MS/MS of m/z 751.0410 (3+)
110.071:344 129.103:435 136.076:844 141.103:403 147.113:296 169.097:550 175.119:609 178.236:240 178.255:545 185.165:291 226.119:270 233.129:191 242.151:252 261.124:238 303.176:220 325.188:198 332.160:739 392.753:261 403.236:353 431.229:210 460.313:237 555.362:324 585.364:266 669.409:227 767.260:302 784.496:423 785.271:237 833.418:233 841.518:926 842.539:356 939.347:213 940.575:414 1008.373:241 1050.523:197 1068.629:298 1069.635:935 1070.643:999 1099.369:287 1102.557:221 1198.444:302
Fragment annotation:
* 147.11 = y1 +K
* 460.31 = y4 +VTL
* 784.50 = y8
* 392.75 = y8^2
* 841.52 = y9 +G
* 940.58 = y10 +V
* 785.27 = b8
* 939.35 = b10 +PG
* 1099.37 = b11 +C(cam)
* 1198.44 = b12 +V
* 129.10 = y1-H2O
* 767.26 = b8-H2O
* 226.12 = int(GPA)
* 325.19 = int(VGPA)
* 110.07 = imm. H
Possible peptides: {"DSGDHEGSPGC(cam)VLVGPAGVVTLK": "strong"}
Elemental formula: C95H155N27O34S
Calculated monoisotopic mass: 2250.0950 Da
Precursor error: +2.7 ppm
Bond coverage: 9 of 22
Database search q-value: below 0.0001
Residues the ladder does not order: D1-S8, P9-G10, P16-V19, V20-L22
Probable second peptide in the scan: APYVPALTTPVEIK [z=2] - b2 169.10, b3 332.16, b4 431.23, y5 585.36, y10 1068.63

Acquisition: Sampled organism(s): Moorella thermoacetica ATCC 39073. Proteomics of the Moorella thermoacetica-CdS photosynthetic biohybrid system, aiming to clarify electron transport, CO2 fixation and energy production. Experimental condition: strain: ATCC 39073. The protease here was trypsin. MS instrument: Orbitrap Fusion Lumos | fragmentation: HCD.